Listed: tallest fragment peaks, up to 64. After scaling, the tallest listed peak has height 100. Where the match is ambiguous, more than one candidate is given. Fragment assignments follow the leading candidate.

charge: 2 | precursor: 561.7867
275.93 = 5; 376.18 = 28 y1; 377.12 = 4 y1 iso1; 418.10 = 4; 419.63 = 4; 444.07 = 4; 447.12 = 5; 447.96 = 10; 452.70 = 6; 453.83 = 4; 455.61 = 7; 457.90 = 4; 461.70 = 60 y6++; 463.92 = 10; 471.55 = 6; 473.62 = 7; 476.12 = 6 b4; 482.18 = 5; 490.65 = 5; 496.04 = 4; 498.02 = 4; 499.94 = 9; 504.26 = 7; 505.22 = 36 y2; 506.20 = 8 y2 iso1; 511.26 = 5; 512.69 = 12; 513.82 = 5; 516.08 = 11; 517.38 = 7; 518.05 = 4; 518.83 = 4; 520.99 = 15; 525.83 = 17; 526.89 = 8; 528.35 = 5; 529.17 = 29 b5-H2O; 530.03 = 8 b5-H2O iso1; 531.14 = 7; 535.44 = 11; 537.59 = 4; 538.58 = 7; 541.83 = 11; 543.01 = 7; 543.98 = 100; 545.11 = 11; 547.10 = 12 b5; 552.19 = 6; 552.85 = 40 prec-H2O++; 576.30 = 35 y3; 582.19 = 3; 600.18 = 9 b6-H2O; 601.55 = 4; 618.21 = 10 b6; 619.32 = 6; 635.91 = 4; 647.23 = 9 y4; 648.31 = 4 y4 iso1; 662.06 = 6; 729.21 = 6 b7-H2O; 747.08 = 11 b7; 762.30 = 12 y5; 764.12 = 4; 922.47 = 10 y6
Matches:
- TVC(cam)DAAEK(tmt) (prob. 99%)
PTMs: carbamidomethylation on C3 and a TMT 6/10/11-plex tag on K8; Chemical formula: C43[13C]4H80N11[15N]O17S; Error: -0.1 ppm; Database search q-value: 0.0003; Neutral mass: 1121.559 Da; Order not fixed by the main ion series: T1-V2

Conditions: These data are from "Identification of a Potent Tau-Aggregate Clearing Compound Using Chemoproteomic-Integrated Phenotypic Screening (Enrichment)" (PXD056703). Source organism: Homo sapiens. Recorded for this sample: strain: SH-SY5Y; material: cell lysate; extract: streptavidin enrichment of probe-labelled proteins. The protease used was trypsin. Precursors were fragmented using CID; instrument: Orbitrap Fusion Lumos. Fragment masses are of low resolution, good to about 0.5 m/z.